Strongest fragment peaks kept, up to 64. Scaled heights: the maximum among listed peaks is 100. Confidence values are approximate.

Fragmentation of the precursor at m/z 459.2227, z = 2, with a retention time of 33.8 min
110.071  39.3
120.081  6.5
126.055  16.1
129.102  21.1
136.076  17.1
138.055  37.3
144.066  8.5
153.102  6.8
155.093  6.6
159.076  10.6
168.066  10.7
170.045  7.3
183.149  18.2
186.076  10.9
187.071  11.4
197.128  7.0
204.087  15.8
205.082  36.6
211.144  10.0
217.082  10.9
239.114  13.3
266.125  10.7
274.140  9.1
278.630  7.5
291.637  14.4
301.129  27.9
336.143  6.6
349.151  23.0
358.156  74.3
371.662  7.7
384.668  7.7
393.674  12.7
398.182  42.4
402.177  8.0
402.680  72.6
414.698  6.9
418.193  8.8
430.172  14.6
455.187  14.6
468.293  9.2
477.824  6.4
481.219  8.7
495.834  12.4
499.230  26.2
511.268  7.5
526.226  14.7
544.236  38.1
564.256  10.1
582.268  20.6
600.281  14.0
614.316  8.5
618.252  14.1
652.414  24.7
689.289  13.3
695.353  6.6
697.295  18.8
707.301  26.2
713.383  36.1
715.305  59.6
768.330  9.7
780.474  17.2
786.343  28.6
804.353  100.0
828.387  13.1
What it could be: {"LPYHTTDA": "99%"}
Modified residues: none
Elemental formula: C41H60N10O14
Theoretical neutral mass: 916.4290 Da
Precursor error: +2.0 ppm
Bond coverage: 6 of 7
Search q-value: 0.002
Order taken from the database: none
What each peak is:
| m/z | ion |
|---|---|
| 804.353 | y7+ |
| 402.680 | y7++ |
| 715.305 | PYHTTD internal |
| 398.182 | PYH internal |
| 110.071 | imm(H) |
| 544.236 | y5+ |
| 205.082 | y2+ |
| 786.343 | y7-H2O+ |
| 499.230 | PYHT internal |
| 707.301 | y6+ |
| 183.149 | a2+ |
| 136.076 | imm(Y) |
| 526.226 | y5-H2O+ |
| 455.187 | HTTD internal |
| 600.281 | PYHTT internal |
| 689.289 | y6-H2O+ |
| 828.387 | b7+ |
| 393.674 | y7-H2O++ |
| 187.071 | y2-H2O+ |
| 211.144 | b2+ |
| 402.177 | YHT internal |
| 511.268 | b4+ |
| 414.698 | b7++ |
| 695.353 | b6-H2O+ |

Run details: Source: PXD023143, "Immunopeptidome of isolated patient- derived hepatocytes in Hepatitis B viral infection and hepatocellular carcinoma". The material is from Homo sapiens. HLA-I immunoprecipitation from isolated hepatocytes; peptides eluted with 0.15% TFA, 10 kDa filtered, C18/HLB desalted; nanoLC (50 cm C18, 2 h gradient) on Orbitrap Fusion Lumos, positive mode, DDA with HCD fragmentation. Conditions of this sample: extract: HLA-I bound peptides (immunoprecipitation). Enzyme: none (no digestion step). The instrument was Orbitrap Fusion Lumos, and the fragmentation method was HCD.